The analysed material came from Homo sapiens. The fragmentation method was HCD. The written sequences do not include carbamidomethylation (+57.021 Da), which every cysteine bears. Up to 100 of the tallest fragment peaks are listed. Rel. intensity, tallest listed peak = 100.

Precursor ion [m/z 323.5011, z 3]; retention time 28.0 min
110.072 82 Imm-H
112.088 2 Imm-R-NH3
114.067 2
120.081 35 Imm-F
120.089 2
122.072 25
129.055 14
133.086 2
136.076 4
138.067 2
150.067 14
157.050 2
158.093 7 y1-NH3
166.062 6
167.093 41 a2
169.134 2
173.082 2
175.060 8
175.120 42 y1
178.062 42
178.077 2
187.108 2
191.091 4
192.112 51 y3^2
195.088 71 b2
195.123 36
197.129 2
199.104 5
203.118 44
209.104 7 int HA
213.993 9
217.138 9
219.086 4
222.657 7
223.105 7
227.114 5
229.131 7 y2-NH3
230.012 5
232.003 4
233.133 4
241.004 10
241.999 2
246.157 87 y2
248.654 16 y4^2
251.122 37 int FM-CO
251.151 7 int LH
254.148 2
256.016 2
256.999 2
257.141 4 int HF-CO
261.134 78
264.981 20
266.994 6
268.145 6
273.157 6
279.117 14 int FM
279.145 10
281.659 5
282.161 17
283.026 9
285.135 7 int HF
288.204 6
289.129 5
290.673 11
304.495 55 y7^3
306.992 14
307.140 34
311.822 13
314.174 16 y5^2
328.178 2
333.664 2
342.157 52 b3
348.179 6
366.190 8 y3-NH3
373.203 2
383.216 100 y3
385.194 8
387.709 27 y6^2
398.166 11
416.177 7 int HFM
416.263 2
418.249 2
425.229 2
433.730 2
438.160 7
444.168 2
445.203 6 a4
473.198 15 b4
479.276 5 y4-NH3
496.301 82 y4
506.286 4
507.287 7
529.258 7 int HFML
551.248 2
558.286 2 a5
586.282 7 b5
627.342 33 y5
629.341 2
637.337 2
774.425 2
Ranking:
1. GHFMLHAR, high, 99%
Calculated monoisotopic mass: 967.4810 Da; Precursor error: +0.4 ppm; Matched intensity: 61%; Bonds covered: 7 of 7; From protein: Zinc finger protein 428 (ZNF428, Q96B54); Organism: Homo sapiens; Precursor neutral mass: 967.481 Da; Order not fixed by the main ion series: none